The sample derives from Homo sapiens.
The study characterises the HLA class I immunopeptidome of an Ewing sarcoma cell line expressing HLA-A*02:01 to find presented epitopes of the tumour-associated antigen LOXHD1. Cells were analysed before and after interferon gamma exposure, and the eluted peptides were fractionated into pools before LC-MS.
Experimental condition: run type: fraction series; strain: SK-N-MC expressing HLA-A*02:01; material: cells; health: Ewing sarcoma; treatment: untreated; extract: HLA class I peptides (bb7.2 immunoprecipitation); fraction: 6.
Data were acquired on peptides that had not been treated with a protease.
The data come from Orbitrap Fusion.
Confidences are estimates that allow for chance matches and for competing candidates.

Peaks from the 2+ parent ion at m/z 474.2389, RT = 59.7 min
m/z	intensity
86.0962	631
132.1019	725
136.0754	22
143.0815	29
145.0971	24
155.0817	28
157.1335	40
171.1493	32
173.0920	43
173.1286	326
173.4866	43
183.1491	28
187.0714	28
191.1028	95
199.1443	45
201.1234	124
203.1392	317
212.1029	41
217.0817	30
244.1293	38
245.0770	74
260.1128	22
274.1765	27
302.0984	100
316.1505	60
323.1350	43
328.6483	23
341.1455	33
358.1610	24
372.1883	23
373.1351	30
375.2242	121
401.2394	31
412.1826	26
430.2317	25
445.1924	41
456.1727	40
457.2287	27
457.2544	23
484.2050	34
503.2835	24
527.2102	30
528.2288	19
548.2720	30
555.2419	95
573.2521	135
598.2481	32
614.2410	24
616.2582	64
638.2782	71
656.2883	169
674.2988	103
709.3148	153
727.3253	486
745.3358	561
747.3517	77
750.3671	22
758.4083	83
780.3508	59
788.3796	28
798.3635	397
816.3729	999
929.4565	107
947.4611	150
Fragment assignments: {"132.1019": "y1 +L", "203.1392": "y2 +A", "274.1765": "y3 +A", "375.2242": "y4 +T", "503.2835": "y6 +GA", "747.3517": "y8 +DE", "201.1234": "b2 +SL", "316.1505": "b3 +D", "445.1924": "b4 +E", "573.2521": "b6 +GA", "674.2988": "b7 +T", "745.3358": "b8 +A", "816.3729": "b9 +A", "484.2050": "b5-H2O", "555.2419": "b6-H2O", "656.2883": "b7-H2O", "727.3253": "b8-H2O", "798.3635": "b9-H2O", "173.1286": "a2", "788.3796": "a9", "143.0815": "internal AA", "145.0971": "internal AT-CO", "155.0817": "internal AT-H2O", "173.0920": "internal AT", "187.0714": "internal EG", "217.0817": "internal DE-CO", "244.1293": "internal ATA", "245.0770": "internal DE", "302.0984": "internal DEG", "358.1610": "internal LDE", "373.1351": "internal DEGA", "86.0962": "imm(L/I)"}
Potential peptides:
- SLDEGATAAL | 0.99
Modifications: none
Chemical formula: C39H66N10O17
Calculated mass: 946.4607 Da
Matched intensity: 80%
Cleavages seen: 7 of 9
Source protein: Proline-rich protein 12 (PRR12, Q9ULL5)
Protein positions: 709-718
Observed mass: 946.463 Da